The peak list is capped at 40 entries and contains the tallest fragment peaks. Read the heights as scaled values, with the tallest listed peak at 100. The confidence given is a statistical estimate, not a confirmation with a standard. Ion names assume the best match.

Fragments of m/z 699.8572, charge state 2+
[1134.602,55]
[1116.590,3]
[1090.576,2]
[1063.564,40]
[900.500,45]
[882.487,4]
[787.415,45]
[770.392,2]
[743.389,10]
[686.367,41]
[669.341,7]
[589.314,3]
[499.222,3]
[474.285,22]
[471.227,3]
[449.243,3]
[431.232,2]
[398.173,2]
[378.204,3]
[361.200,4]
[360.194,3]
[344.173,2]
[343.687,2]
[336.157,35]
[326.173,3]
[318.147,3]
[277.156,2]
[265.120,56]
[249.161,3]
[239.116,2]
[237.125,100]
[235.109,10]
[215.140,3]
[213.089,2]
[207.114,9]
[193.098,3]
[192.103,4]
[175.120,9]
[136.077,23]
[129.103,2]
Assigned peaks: [(175.12, "y1"), (361.20, "y2"), (474.29, "y3"), (589.31, "y4"), (686.37, "y5"), (343.69, "y5^2"), (787.42, "y6"), (900.50, "y7"), (1063.56, "y8"), (1134.60, "y9"), (265.12, "b2"), (336.16, "b3"), (499.22, "b4"), (344.17, "y2-17"), (669.34, "y5-17"), (770.39, "y6-17"), (882.49, "y7-18"), (1116.59, "y9-18"), (318.15, "b3-18"), (237.13, "a2"), (471.23, "a4"), (207.11, "internal-YA-28"), (213.09, "internal-PD"), (215.14, "internal-LT"), (235.11, "internal-YA"), (249.16, "internal-YL-28"), (277.16, "internal-YL"), (326.17, "internal-PDL"), (360.19, "internal-YLT-18"), (378.20, "internal-YLT"), (398.17, "internal-YAY"), (449.24, "internal-AYLT"), (136.08, "immonium Y")]
Call: TYAYLTPDLWR
Match confidence: 99%
Modifications: none; Chemical formula: C67H95N15O18; Calculated mass: 1397.6980 Da; Mass error: +1.4 ppm; Explained intensity: 96%; Bond coverage: 9 of 10; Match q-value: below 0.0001; Measured neutral mass: 1397.700 Da

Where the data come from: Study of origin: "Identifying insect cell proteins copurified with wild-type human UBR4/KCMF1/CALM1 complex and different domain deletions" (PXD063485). Derived from Trichoplusia ni. Complexes overexpressed in High Five cells, purified by HisTrap and size-exclusion chromatography; in-solution urea denaturation, DTT/IAA, digestion with trypsin, LysC or AspN (semi-specific N-terminal search); Orbitrap Exploris 480. The sample: strain: High Five cells; material: purified recombinant human UBR4/KCMF1/CALM1 complex with copurified insect proteins; extract: HisTrap affinity and size-exclusion purification. Enzyme used for proteolysis: trypsin. Fragmentation by HCD; spectra measured on Orbitrap Exploris 480.